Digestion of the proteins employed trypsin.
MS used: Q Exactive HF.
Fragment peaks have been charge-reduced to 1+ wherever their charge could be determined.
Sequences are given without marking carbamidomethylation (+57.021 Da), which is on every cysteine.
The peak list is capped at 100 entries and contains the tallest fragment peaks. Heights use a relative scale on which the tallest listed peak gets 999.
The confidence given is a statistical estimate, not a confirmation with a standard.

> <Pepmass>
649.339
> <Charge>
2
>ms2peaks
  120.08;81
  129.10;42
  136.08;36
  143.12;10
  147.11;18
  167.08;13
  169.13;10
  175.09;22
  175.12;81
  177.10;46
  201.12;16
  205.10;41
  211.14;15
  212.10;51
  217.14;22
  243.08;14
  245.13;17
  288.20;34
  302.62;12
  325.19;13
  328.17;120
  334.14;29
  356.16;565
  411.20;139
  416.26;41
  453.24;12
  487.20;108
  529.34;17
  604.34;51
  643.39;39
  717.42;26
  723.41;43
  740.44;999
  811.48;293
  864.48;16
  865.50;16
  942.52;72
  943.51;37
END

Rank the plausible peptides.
{"[-17.0265]-QMIMAPNIQLR": 0.99}

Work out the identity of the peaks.
740.44 = y6, 356.16 = b3, 811.48 = y7, 328.17 = a3, 487.20 = b4, 175.12 = y1, 942.52 = y8, 212.10 = internal PN, 723.41 = y6-NH3, 416.26 = y3, 643.39 = y5, 288.20 = y2, 217.14 = internal MI-CO, 529.34 = y4, 245.13 = internal MI, 243.08 = b2, 325.19 = internal PNI, 453.24 = internal PNIQ

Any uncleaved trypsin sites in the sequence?
None were missed.